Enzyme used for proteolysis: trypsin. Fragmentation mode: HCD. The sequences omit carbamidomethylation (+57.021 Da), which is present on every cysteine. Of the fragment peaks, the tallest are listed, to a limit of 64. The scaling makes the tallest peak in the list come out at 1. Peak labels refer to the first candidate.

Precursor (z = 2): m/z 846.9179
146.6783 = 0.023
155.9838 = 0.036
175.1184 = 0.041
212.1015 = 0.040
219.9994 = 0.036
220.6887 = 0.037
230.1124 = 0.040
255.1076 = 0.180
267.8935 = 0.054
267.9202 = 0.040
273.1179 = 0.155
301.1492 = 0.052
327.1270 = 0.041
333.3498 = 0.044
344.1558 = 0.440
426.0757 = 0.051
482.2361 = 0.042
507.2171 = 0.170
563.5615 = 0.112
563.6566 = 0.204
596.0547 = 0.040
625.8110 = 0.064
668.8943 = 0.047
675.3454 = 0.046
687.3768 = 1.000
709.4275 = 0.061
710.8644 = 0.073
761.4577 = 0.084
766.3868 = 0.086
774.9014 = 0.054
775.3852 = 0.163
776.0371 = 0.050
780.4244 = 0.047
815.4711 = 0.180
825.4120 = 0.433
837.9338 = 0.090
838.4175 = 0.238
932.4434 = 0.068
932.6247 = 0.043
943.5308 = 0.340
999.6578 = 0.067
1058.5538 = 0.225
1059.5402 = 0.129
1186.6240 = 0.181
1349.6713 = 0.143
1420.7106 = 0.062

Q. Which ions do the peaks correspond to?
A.
175.1184: y_1
687.3768: y_7
815.4711: y_8
943.5308: y_9
1058.5538: y_10
1186.6240: y_11
1349.6713: y_12
675.3454: y_12++
1420.7106: y_13
710.8644: y_13++
774.9014: y_14++
273.1179: b_2
344.1558: b_3
507.2171: b_4
766.3868: y_14-NH3++
255.1076: b_2-H2O
327.1270: b_3-NH3
838.4175: p-NH3++

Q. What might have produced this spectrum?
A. (carb)-TQAYQDQKPGTSGLR
How sure: confident

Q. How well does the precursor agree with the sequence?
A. The computed m/z is 846.9186; the error is therefore -0.9 ppm.

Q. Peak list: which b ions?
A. b2, b3 and b4.

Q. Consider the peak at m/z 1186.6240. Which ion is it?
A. You are looking at y_11 at m/z 1186.6240, which corresponds to the last 11 residues (QDQKPGTSGLR), charge 1+.